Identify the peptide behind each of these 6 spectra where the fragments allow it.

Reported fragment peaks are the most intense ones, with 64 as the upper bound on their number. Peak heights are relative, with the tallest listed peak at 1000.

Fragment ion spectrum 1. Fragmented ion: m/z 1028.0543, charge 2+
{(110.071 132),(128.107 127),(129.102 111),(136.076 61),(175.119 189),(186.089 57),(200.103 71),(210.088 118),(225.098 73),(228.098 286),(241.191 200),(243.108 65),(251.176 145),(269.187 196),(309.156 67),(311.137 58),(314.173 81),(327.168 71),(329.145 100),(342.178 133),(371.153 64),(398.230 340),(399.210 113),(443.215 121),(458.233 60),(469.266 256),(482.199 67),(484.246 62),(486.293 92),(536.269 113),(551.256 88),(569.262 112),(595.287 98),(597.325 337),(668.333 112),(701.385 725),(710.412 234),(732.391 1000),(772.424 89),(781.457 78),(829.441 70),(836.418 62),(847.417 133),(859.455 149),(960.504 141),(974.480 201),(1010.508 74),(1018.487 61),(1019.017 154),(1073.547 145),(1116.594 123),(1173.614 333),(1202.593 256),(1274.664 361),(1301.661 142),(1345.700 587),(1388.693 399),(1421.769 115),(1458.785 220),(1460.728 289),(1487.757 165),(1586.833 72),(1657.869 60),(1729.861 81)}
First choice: (+42.01)-LLEAQIATGGVIDPVHSHR
Match confidence: 0.85
Other possibilities: none
Identified fragments:
{(110.071 132) <immonium H>,(128.107 127) <a1+>,(129.102 111) <?>,(136.076 61) <?>,(175.119 189) <y1+>,(186.089 57) <?>,(200.103 71) <internal AQ>,(210.088 118) <?>,(225.098 73) <internal HS>,(228.098 286) <?>,(241.191 200) <a2+>,(243.108 65) <?>,(251.176 145) <b2-H2O+>,(269.187 196) <b2+>,(309.156 67) <?>,(311.137 58) <internal EAQ-H2O>,(314.173 81) <internal LEA>,(327.168 71) <?>,(329.145 100) <internal EAQ>,(342.178 133) <?>,(371.153 64) <?>,(398.230 340) <b3+>,(399.210 113) <y3+>,(443.215 121) <?>,(458.233 60) <?>,(469.266 256) <b4+>,(482.199 67) <?>,(484.246 62) <?>,(486.293 92) <?>,(536.269 113) <y4+>,(551.256 88) <?>,(569.262 112) <?>,(595.287 98) <?>,(597.325 337) <b5+>,(668.333 112) <?>,(701.385 725) <?>,(710.412 234) <b6+>,(732.391 1000) <y6+>,(772.424 89) <?>,(781.457 78) <?>,(829.441 70) <y16++>,(836.418 62) <?>,(847.417 133) <y7+>,(859.455 149) <?>,(960.504 141) <y8+>,(974.480 201) <?>,(1010.508 74) <?>,(1018.487 61) <?>,(1019.017 154) <?>,(1073.547 145) <?>,(1116.594 123) <y10+>,(1173.614 333) <y11+>,(1202.593 256) <?>,(1274.664 361) <y12+>,(1301.661 142) <?>,(1345.700 587) <y13+>,(1388.693 399) <?>,(1421.769 115) <?>,(1458.785 220) <y14+>,(1460.728 289) <?>,(1487.757 165) <?>,(1586.833 72) <y15+>,(1657.869 60) <y16+>,(1729.861 81) <?>}

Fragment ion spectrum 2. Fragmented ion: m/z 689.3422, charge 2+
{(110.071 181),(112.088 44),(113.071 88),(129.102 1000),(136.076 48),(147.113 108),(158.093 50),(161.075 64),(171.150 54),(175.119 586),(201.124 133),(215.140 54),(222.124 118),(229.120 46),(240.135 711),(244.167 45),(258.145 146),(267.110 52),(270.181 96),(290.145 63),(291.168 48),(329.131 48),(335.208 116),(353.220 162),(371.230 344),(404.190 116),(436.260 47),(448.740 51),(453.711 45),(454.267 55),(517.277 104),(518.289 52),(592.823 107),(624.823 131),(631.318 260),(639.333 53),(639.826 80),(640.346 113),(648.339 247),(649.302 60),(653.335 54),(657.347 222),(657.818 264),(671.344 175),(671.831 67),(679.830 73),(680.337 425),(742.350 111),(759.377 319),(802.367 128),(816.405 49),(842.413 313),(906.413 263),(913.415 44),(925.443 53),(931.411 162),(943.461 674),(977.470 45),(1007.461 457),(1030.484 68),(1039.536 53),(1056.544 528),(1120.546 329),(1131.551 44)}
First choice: EKLTM(+15.99)QNLNDR
Match confidence: 0.50
Other possibilities: EKITM(+15.99)QNLNDR - 0.50
I/L variants: identical fragment masses.
Identified fragments (first sequence):
{(110.071 181) <?>,(112.088 44) <immonium R-NH3>,(113.071 88) <?>,(129.102 1000) <?>,(136.076 48) <?>,(147.113 108) <?>,(158.093 50) <y1-NH3+>,(161.075 64) <?>,(171.150 54) <?>,(175.119 586) <y1+>,(201.124 133) <?>,(215.140 54) <internal LT>,(222.124 118) <?>,(229.120 46) <?>,(240.135 711) <b2-H2O+>,(244.167 45) <?>,(258.145 146) <b2+>,(267.110 52) <?>,(270.181 96) <?>,(290.145 63) <y2+>,(291.168 48) <?>,(329.131 48) <?>,(335.208 116) <?>,(353.220 162) <b3-H2O+>,(371.230 344) <b3+>,(404.190 116) <y3+>,(436.260 47) <?>,(448.740 51) <?>,(453.711 45) <y7++>,(454.267 55) <b4-H2O+>,(517.277 104) <y4+>,(518.289 52) <?>,(592.823 107) <y10-CH4SO++>,(624.823 131) <y10++>,(631.318 260) <y5+>,(639.333 53) <?>,(639.826 80) <?>,(640.346 113) <?>,(648.339 247) <?>,(649.302 60) <?>,(653.335 54) <?>,(657.347 222) <prec-CH4SO++>,(657.818 264) <?>,(671.344 175) <?>,(671.831 67) <?>,(679.830 73) <?>,(680.337 425) <prec-H2O++>,(742.350 111) <y6-NH3+>,(759.377 319) <y6+>,(802.367 128) <?>,(816.405 49) <?>,(842.413 313) <y7-CH4SO+>,(906.413 263) <y7+>,(913.415 44) <?>,(925.443 53) <?>,(931.411 162) <?>,(943.461 674) <y8-CH4SO+>,(977.470 45) <?>,(1007.461 457) <y8+>,(1030.484 68) <?>,(1039.536 53) <?>,(1056.544 528) <y9-CH4SO+>,(1120.546 329) <y9+>,(1131.551 44) <?>}

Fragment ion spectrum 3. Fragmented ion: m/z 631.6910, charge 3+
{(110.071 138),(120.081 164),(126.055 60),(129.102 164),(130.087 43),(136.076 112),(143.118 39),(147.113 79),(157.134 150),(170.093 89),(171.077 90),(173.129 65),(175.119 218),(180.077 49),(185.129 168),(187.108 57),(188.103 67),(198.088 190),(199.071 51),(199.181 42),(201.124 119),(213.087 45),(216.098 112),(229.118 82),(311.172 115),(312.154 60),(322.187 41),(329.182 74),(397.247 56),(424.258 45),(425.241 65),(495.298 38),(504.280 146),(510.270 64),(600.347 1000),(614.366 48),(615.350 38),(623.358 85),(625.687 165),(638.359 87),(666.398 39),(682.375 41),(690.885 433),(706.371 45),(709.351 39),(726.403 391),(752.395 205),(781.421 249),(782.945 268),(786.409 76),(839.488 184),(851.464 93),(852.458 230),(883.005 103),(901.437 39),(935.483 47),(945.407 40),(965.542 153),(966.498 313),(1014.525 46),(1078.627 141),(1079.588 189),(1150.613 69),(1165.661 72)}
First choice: QSLLAPLRLDADPSLQR
Match confidence: 0.99
Other possibilities: none
Identified fragments:
{(110.071 138) <?>,(120.081 164) <?>,(126.055 60) <?>,(129.102 164) <?>,(130.087 43) <?>,(136.076 112) <?>,(143.118 39) <?>,(147.113 79) <?>,(157.134 150) <internal LA-CO>,(170.093 89) <?>,(171.077 90) <?>,(173.129 65) <internal SL-CO>,(175.119 218) <y1+>,(180.077 49) <?>,(185.129 168) <internal LA>,(187.108 57) <?>,(188.103 67) <a2+>,(198.088 190) <b2-H2O+>,(199.071 51) <b2-NH3+>,(199.181 42) <?>,(201.124 119) <internal SL>,(213.087 45) <internal DP>,(216.098 112) <b2+>,(229.118 82) <internal LD>,(311.172 115) <b3-H2O+>,(312.154 60) <b3-NH3+>,(322.187 41) <?>,(329.182 74) <b3+>,(397.247 56) <?>,(424.258 45) <b4-H2O+>,(425.241 65) <b4-NH3+>,(495.298 38) <b5-H2O+>,(504.280 146) <?>,(510.270 64) <?>,(600.347 1000) <y5+>,(614.366 48) <?>,(615.350 38) <?>,(623.358 85) <?>,(625.687 165) <prec-H2O+++>,(638.359 87) <b12-H2O++>,(666.398 39) <internal PLRLDA>,(682.375 41) <y12-NH3++>,(690.885 433) <y12++>,(706.371 45) <?>,(709.351 39) <?>,(726.403 391) <y13++>,(752.395 205) <?>,(781.421 249) <?>,(782.945 268) <y14++>,(786.409 76) <y7+>,(839.488 184) <y15++>,(851.464 93) <b16-NH3++>,(852.458 230) <?>,(883.005 103) <y16++>,(901.437 39) <y8+>,(935.483 47) <?>,(945.407 40) <?>,(965.542 153) <?>,(966.498 313) <?>,(1014.525 46) <y9+>,(1078.627 141) <?>,(1079.588 189) <?>,(1150.613 69) <?>,(1165.661 72) <?>}

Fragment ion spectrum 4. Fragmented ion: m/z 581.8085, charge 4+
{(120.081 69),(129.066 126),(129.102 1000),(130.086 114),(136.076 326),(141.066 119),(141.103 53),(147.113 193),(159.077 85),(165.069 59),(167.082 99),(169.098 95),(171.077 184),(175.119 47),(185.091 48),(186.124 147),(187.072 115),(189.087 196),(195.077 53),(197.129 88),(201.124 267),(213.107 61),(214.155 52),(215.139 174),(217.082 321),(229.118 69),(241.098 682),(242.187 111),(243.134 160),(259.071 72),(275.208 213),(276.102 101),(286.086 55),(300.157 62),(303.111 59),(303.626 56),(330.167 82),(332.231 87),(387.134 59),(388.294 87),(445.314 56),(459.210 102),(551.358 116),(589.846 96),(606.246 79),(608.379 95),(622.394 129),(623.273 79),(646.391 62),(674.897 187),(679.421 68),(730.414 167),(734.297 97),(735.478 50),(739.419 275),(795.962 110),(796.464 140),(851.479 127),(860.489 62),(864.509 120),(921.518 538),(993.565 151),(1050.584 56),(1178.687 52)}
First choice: TDLEM(+15.99)QIEGLK(+57.02)EELAYLKK
Match confidence: 0.75
Other possibilities: none
Identified fragments:
{(120.081 69) <?>,(129.066 126) <?>,(129.102 1000) <y1-H2O+>,(130.086 114) <y1-NH3+>,(136.076 326) <immonium Y>,(141.066 119) <?>,(141.103 53) <?>,(147.113 193) <y1+>,(159.077 85) <?>,(165.069 59) <?>,(167.082 99) <?>,(169.098 95) <?>,(171.077 184) <?>,(175.119 47) <?>,(185.091 48) <?>,(186.124 147) <?>,(187.072 115) <?>,(189.087 196) <a2+>,(195.077 53) <?>,(197.129 88) <?>,(201.124 267) <?>,(213.107 61) <?>,(214.155 52) <?>,(215.139 174) <?>,(217.082 321) <b2+>,(229.118 69) <?>,(241.098 682) <?>,(242.187 111) <?>,(243.134 160) <?>,(259.071 72) <?>,(275.208 213) <y2+>,(276.102 101) <?>,(286.086 55) <?>,(300.157 62) <internal IEG>,(303.111 59) <?>,(303.626 56) <?>,(330.167 82) <b3+>,(332.231 87) <?>,(387.134 59) <?>,(388.294 87) <y3+>,(445.314 56) <?>,(459.210 102) <b4+>,(551.358 116) <y4+>,(589.846 96) <y9++>,(606.246 79) <b5+>,(608.379 95) <?>,(622.394 129) <y5+>,(623.273 79) <?>,(646.391 62) <y10++>,(674.897 187) <y11++>,(679.421 68) <?>,(730.414 167) <y12-H2O++>,(734.297 97) <b6+>,(735.478 50) <y6+>,(739.419 275) <y12++>,(795.962 110) <y13++>,(796.464 140) <y13++ isotope>,(851.479 127) <y14-NH3++>,(860.489 62) <?>,(864.509 120) <?>,(921.518 538) <?>,(993.565 151) <y8+>,(1050.584 56) <?>,(1178.687 52) <y9+>}

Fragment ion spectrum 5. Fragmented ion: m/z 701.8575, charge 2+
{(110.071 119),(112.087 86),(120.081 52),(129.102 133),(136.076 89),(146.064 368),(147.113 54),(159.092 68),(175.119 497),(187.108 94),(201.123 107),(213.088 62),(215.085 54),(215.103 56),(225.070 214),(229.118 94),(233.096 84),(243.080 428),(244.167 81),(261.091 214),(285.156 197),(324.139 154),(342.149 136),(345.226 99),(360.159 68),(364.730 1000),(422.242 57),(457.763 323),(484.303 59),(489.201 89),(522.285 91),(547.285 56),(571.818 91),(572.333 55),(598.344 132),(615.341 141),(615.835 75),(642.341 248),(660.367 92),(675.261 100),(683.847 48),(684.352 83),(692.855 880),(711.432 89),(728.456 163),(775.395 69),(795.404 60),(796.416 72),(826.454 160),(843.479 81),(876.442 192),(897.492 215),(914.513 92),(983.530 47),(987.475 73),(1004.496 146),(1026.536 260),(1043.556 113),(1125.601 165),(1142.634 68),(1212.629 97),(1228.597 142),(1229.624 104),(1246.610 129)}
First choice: (+26.02)-M(+15.99)SVEADINGLRR
Match confidence: 0.90
Other possibilities: none
Identified fragments:
{(110.071 119) <?>,(112.087 86) <immonium R-NH3>,(120.081 52) <?>,(129.102 133) <?>,(136.076 89) <?>,(146.064 368) <a1+>,(147.113 54) <?>,(159.092 68) <?>,(175.119 497) <y1+>,(187.108 94) <internal SV>,(201.123 107) <internal VE-CO>,(213.088 62) <?>,(215.085 54) <?>,(215.103 56) <?>,(225.070 214) <?>,(229.118 94) <internal VE>,(233.096 84) <a2+>,(243.080 428) <b2-H2O+>,(244.167 81) <?>,(261.091 214) <b2+>,(285.156 197) <internal ING>,(324.139 154) <?>,(342.149 136) <b3-H2O+>,(345.226 99) <?>,(360.159 68) <b3+>,(364.730 1000) <y6++>,(422.242 57) <y7++>,(457.763 323) <y8++>,(484.303 59) <y4-NH3+>,(489.201 89) <b4+>,(522.285 91) <y9++>,(547.285 56) <?>,(571.818 91) <y10++>,(572.333 55) <?>,(598.344 132) <y5-NH3+>,(615.341 141) <y11++>,(615.835 75) <?>,(642.341 248) <?>,(660.367 92) <?>,(675.261 100) <b6+>,(683.847 48) <?>,(684.352 83) <?>,(692.855 880) <prec-H2O++>,(711.432 89) <y6-NH3+>,(728.456 163) <y6+>,(775.395 69) <?>,(795.404 60) <?>,(796.416 72) <?>,(826.454 160) <y7-NH3+>,(843.479 81) <y7+>,(876.442 192) <?>,(897.492 215) <y8-NH3+>,(914.513 92) <y8+>,(983.530 47) <?>,(987.475 73) <?>,(1004.496 146) <?>,(1026.536 260) <y9-NH3+>,(1043.556 113) <y9+>,(1125.601 165) <y10-NH3+>,(1142.634 68) <y10+>,(1212.629 97) <y11-NH3+>,(1228.597 142) <b11+>,(1229.624 104) <?>,(1246.610 129) <?>}

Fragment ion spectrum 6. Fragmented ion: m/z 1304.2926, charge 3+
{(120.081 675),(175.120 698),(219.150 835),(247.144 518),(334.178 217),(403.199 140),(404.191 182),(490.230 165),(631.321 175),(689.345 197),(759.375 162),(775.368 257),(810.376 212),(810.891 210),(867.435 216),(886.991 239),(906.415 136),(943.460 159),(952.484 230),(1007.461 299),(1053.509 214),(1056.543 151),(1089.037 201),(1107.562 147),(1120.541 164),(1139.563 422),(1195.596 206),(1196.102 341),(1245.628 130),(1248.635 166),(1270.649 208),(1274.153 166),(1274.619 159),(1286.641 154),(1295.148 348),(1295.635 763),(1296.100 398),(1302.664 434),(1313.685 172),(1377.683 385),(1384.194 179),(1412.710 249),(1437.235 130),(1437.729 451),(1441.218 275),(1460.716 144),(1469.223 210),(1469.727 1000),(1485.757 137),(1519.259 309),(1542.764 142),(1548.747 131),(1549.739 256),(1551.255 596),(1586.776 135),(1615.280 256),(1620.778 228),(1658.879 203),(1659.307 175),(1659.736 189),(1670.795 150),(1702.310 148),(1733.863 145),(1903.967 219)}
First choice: FVSSSSSGAYGGGYGGVLTASDGLLAGN(+0.98)EKLTM(+15.99)QNLNDR
Match confidence: 0.90
Other possibilities: none
Identified fragments:
{(120.081 675) <immonium F>,(175.120 698) <y1+>,(219.150 835) <a2+>,(247.144 518) <b2+>,(334.178 217) <b3+>,(403.199 140) <b4-H2O+>,(404.191 182) <y3+>,(490.230 165) <b5-H2O+>,(631.321 175) <y5+>,(689.345 197) <y11++>,(759.375 162) <y6+>,(775.368 257) <y13++>,(810.376 212) <b9+>,(810.891 210) <y14++>,(867.435 216) <y15++>,(886.991 239) <?>,(906.415 136) <y7+>,(943.460 159) <y8-CH4SO+>,(952.484 230) <y17++>,(1007.461 299) <y8+>,(1053.509 214) <y19++>,(1056.543 151) <y9-CH4SO+>,(1089.037 201) <y20++>,(1107.562 147) <y21-CH4SO++>,(1120.541 164) <y9+>,(1139.563 422) <y21++>,(1195.596 206) <?>,(1196.102 341) <y22++>,(1245.628 130) <y23++>,(1248.635 166) <y10+>,(1270.649 208) <?>,(1274.153 166) <y24++>,(1274.619 159) <?>,(1286.641 154) <?>,(1295.148 348) <?>,(1295.635 763) <?>,(1296.100 398) <?>,(1302.664 434) <y25++>,(1313.685 172) <y11-CH4SO+>,(1377.683 385) <y11+>,(1384.194 179) <y26++>,(1412.710 249) <y27++>,(1437.235 130) <?>,(1437.729 451) <y29-CH4SO++>,(1441.218 275) <y28++>,(1460.716 144) <y29-H2O++>,(1469.223 210) <?>,(1469.727 1000) <y29++>,(1485.757 137) <?>,(1519.259 309) <y30-CH4SO++>,(1542.764 142) <y30-NH3++>,(1548.747 131) <?>,(1549.739 256) <y13+>,(1551.255 596) <y30++>,(1586.776 135) <y31++>,(1615.280 256) <y32++>,(1620.778 228) <y14+>,(1658.879 203) <?>,(1659.307 175) <?>,(1659.736 189) <?>,(1670.795 150) <?>,(1702.310 148) <y34++>,(1733.863 145) <y15+>,(1903.967 219) <y17+>}

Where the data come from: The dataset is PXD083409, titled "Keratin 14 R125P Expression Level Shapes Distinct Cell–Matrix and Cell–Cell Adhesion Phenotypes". The sample was obtained from Homo sapiens. Conditions of this sample: material: integrin adhesion complexes from keratinocytes; time: 72 h culture; extract: DTBP-crosslinked integrin adhesion complex isolation, in-gel trypsin digestion. The peptides come from proteins digested with trypsin. The mass spectrometer used for acquisition was Q Exactive HF.